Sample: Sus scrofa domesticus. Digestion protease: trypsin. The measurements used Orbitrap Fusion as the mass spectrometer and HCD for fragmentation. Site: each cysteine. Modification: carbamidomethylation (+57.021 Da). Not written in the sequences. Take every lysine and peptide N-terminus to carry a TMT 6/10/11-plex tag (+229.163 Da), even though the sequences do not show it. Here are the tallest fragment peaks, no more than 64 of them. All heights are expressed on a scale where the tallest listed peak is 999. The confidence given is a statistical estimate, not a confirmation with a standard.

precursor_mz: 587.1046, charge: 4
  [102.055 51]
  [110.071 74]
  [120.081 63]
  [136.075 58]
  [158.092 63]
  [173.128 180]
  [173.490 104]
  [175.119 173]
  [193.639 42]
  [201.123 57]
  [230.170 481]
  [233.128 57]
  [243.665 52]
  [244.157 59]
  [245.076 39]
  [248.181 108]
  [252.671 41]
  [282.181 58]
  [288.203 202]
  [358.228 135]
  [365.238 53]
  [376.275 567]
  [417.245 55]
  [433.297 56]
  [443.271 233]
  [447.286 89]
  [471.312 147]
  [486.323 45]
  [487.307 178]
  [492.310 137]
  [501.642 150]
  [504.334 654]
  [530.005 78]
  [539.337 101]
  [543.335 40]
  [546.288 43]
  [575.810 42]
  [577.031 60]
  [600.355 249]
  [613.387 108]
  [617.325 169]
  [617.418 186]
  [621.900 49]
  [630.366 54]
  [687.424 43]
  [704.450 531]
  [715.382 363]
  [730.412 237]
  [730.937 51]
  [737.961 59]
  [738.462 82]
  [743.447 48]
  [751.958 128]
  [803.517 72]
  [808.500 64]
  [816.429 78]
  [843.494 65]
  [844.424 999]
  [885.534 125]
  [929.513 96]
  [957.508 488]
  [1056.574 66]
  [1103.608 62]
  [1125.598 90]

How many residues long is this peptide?
16 residues.

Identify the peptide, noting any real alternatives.
#1 RILASDKPYILAEELR 99%

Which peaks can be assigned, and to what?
[(102.06, "Imm-E"), (136.08, "Imm-Y"), (158.09, "y1-17"), (175.12, "y1"), (193.64, "b1^2+"), (230.17, "whole tag"), (288.20, "y2"), (417.25, "y3"), (443.27, "b6^2+"), (447.29, "b8^3+"), (501.64, "b9^3+"), (539.34, "b10^3+"), (546.29, "y4"), (577.03, "b11^3+"), (613.39, "b7-17^2+"), (617.33, "y5"), (621.90, "b7^2+"), (730.41, "y6"), (730.94, "y10^2+"), (743.45, "b9-17^2+"), (751.96, "b9^2+"), (808.50, "b10^2+"), (843.49, "y7"), (885.53, "b6"), (1103.61, "y9")]

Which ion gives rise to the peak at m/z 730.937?
The m/z 730.937 peak is y10^2+, meaning the last 10 residues (KPYILAEELR), charge 2+.

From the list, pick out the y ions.
y1, y2, y3, y4, y5, y6, y7, y9 and y10.

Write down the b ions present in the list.
b1, b6, b7, b8, b9, b10 and b11.